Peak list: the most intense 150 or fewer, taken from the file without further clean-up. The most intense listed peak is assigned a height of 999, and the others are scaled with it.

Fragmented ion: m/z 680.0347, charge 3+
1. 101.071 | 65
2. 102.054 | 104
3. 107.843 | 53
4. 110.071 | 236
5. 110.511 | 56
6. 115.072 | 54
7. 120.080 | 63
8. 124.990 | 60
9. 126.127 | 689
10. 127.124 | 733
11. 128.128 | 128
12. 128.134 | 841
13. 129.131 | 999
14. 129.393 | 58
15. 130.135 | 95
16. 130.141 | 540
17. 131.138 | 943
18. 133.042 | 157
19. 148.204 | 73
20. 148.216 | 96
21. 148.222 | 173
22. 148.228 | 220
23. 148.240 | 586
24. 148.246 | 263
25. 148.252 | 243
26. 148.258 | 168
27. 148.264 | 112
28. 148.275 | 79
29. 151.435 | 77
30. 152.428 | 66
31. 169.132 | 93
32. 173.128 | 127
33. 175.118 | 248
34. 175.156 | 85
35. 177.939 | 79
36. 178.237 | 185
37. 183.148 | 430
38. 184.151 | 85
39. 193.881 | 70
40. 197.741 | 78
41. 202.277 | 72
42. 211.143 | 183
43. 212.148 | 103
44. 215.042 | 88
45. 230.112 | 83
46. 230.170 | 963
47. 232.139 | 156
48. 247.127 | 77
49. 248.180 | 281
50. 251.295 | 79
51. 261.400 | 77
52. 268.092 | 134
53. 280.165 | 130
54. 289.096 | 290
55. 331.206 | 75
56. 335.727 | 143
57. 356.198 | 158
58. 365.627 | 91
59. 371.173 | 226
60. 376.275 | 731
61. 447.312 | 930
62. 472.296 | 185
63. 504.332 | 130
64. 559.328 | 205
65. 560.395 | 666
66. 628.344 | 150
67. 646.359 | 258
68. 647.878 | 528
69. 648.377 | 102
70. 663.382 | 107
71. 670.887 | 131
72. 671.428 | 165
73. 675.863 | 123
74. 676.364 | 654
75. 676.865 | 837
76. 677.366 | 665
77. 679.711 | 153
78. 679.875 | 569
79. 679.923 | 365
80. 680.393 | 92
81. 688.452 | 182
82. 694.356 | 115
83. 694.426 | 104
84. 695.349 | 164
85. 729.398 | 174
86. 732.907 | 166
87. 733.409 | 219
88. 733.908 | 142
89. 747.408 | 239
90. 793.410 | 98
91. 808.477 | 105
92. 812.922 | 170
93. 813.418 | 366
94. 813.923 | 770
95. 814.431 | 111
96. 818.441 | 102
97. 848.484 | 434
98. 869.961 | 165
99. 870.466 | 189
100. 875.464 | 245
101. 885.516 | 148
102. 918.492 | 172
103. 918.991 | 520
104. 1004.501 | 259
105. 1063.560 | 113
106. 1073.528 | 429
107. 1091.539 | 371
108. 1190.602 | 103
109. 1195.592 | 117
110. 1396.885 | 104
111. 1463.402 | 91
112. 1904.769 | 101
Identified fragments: y1+ +K(+229.16) = 376.275; y2+ +A = 447.312; y3+ +L = 560.395; y4+ +Q = 688.452; y5+ +C(+57.02) = 848.484; b2+ +(+229.16)-EL = 472.296; b3+ +S = 559.328; b4+ +S = 646.359; b5+ +T = 747.408; b6+ +Q = 875.464; b7+ +E = 1004.501; b8+ +S = 1091.539; b9+ +V = 1190.602; y4-NH3+ = 671.428; b4-H2O+ = 628.344; b5-H2O+ = 729.398; b8-H2O+ = 1073.528; imm Q = 101.071; imm E = 102.054; imm C(cam) = 133.042; whole tag = 230.170; reporter ion = 126.127; reporter ion = 127.124; reporter ion = 128.128; reporter ion = 128.134; reporter ion = 129.131; reporter ion = 130.135; reporter ion = 130.141; reporter ion = 131.138
Plausible peptides:
1. (+229.16)-ELSSTQESVC(+57.02)QLAK(+229.16) | 0.99
Mods: a TMT 6/10/11-plex tag on the N-terminus, carbamidomethylation on C10 and a TMT 6/10/11-plex tag on K14; Chemical formula: C80[13C]8H150N20[15N]2O30S; Mass error: +0.2 ppm; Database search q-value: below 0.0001; From protein: Huntingtin interacting protein 1 (HIP1, A0ABI7WAI4); Protein positions: 604-617; Precursor neutral mass: 2037.082 Da; Residues whose order the peaks leave open: E1-L2

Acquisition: Sample: Felis catus. Sample conditions: material: kidney cortex. Digestion: trypsin. Mass spectrometer used: Orbitrap Fusion Lumos.